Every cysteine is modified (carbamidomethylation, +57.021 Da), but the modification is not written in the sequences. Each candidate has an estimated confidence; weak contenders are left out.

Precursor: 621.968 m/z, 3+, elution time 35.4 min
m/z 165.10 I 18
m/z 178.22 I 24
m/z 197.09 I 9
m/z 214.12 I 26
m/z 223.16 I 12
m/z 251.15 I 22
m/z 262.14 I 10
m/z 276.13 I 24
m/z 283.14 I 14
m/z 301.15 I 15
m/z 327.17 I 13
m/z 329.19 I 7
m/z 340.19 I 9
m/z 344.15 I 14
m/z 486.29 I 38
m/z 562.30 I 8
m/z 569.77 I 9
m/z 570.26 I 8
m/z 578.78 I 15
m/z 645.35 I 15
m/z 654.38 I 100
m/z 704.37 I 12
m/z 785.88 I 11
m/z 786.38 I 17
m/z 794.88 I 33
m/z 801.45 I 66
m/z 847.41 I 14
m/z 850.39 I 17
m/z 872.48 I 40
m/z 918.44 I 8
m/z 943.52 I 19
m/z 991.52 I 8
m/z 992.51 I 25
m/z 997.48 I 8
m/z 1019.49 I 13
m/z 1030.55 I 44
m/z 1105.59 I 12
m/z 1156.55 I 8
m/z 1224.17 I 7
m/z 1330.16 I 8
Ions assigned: 262.14 is y2, 645.35 is y7, 847.41 is y9, 918.44 is y10, 1019.49 is y11, 1156.55 is y12, 578.78 is y12^2, 794.88 is y16^2, 276.13 is b2, 569.77 is y12-H2O^2, 570.26 is y12-NH3^2, 785.88 is y16-H2O^2, 214.12 is internal AAA, 786.38 is y16-H2O^2 M+1
Plausible peptides:
1. FQGFEVHTASN[Deamidated]GAAALDK, probability 90%
PTMs: deamidation on N11
Elemental formula: C82H122N22O28
Monoisotopic mass: 1862.8799 Da
Explained intensity: 27%
Backbone bonds with an ion: 7 of 17
Protein match: DNA-binding response regulator PhoP (phoP, A0R4L1)
Neutral mass: 1862.882 Da
Order not fixed by the main ion series: F1-Q2, G3-V6, S10-N11, G12-L16, D17-K18

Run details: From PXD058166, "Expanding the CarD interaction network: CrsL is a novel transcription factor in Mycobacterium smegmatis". Sample origin: Mycolicibacterium smegmatis. Digestion protease: trypsin. Mass spectrometer: Orbitrap Fusion Lumos. Fragmentation method: HCD.